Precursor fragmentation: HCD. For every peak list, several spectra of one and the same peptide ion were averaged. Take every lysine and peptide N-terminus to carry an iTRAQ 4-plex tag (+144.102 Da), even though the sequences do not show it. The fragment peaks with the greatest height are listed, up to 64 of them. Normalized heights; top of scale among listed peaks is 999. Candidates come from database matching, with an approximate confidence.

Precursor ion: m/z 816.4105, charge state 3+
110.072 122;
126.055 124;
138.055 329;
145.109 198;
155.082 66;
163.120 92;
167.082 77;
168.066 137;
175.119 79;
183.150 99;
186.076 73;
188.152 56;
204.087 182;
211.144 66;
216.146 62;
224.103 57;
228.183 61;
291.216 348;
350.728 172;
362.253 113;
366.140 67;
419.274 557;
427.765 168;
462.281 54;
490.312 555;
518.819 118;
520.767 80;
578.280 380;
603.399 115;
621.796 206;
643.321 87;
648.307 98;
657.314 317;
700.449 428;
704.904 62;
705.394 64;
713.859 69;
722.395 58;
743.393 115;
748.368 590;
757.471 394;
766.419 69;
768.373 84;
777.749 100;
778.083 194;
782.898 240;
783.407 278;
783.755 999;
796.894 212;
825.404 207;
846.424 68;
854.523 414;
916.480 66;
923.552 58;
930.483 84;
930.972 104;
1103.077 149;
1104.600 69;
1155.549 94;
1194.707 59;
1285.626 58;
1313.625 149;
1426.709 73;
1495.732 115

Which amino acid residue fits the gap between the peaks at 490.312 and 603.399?
Taking the difference yields 113.087, in agreement with leucine or isoleucine (L/I), residue mass 113.084.

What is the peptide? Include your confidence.
AENQRPAEDSALS(ph)PGPLAGAK [99%]

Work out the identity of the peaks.
783.76 = parent-H3PO4^3+, 748.37 = b13-H3PO4^2+, 419.27 = y3, 490.31 = y4, 700.45 = y6, 854.52 = y8, 757.47 = y7, 578.28 = b9^2+, 291.22 = y1, 657.31 = b11^2+, 796.89 = b14-H3PO4^2+, 825.40 = b15-H3PO4^2+, 621.80 = b10^2+, 145.11 = cleaved tag, 350.73 = y6^2+, 427.77 = y8^2+, 1313.63 = b11, 518.82 = y10-H3PO4^2+, 603.40 = y5, 1495.73 = b13-H3PO4, 743.39 = b5, 362.25 = y2, 930.97 = y17^2+, 183.15 = internal-PL-CO, 648.31 = b11-H2O^2+, 1155.55 = b9, 520.77 = b8^2+, 1426.71 = b12, 713.86 = b12^2+, 155.08 = internal-PG, 211.14 = internal-PL, 216.15 = b1, 1194.71 = y12-H3PO4, 923.55 = y9-H3PO4, 1285.63 = a11, 188.15 = a1